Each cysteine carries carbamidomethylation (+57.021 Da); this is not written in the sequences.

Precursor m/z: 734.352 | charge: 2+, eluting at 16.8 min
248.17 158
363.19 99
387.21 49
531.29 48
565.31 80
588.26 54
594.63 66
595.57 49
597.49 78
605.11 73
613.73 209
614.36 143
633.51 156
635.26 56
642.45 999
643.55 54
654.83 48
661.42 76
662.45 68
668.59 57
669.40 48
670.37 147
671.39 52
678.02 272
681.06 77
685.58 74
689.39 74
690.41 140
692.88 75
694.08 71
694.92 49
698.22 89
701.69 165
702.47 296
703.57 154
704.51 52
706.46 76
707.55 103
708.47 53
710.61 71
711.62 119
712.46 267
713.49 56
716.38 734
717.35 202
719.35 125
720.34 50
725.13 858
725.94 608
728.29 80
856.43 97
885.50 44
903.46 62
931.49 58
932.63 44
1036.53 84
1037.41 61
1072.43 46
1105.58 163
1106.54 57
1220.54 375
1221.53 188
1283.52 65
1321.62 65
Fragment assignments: 642.45 = y12 2+, 725.13 = parent-H2O 2+, 1220.54 = b12, 678.02 = y13 2+, 712.46 = a8, 613.73 = y11 2+, 1221.53 = b12 isotope, 1105.58 = b11, 248.17 = y2, 633.51 = y12-H2O 2+, 363.19 = y3, 856.43 = y7, 728.29 = y6, 565.31 = y5 or y10 2+, 1283.52 = y12, 1321.62 = b13, 903.46 = b9, 1106.54 = b11 isotope, 1072.43 = y9, 885.50 = b9-H2O
Best candidate: LAGPGSEKYSDDTK
Confidence: high
Not ruled out: -
Modifications: none; Calculated monoisotopic mass: 1466.6889 Da; Matched intensity: 47%; Backbone bonds with an ion: 10 of 13; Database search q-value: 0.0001; Measured neutral mass: 1466.689 Da; Residues whose order the peaks leave open: P4-G5, S6-E7, S10-D11

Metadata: Spectra were recorded on Orbitrap Fusion ETD using CID fragmentation. Fragments were measured at unit resolution, so match them within 0.5 m/z. The peptides are synthetic standards.